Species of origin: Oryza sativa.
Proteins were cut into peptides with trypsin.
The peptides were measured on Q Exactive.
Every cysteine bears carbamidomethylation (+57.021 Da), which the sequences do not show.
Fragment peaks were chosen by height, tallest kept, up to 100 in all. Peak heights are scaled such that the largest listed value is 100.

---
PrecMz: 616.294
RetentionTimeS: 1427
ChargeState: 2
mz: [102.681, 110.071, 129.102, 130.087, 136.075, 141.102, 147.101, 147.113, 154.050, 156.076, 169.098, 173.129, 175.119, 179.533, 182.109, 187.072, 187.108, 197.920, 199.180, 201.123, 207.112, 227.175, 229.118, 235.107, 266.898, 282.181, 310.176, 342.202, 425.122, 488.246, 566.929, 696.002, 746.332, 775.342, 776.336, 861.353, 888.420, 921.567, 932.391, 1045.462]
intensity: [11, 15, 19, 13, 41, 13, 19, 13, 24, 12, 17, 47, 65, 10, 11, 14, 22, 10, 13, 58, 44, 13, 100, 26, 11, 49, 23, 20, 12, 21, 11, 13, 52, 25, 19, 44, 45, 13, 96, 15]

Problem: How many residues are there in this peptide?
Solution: 11 residues long.

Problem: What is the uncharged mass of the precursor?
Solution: Subtract 1.00728 from the m/z and multiply the result by 2: 1230.573 Da.

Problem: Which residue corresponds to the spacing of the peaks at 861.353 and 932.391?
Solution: Gap: 71.038 | Match: alanine (A) | Residue mass: 71.037

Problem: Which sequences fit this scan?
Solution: VSIADEETPDR - very strong

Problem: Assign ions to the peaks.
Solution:
b2-H2O+: 169.098
y1+: 175.119
b2+: 187.108
b3-H2O+: 282.181
y4+: 488.246
y6+: 746.332
y7+: 861.353
y8+: 932.391

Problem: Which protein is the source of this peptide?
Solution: Monothiol glutaredoxin-S12, chloroplastic (GRXS12, Q2QX01), residues 118 to 128.

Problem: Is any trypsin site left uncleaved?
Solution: None present.

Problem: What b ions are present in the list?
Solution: b2.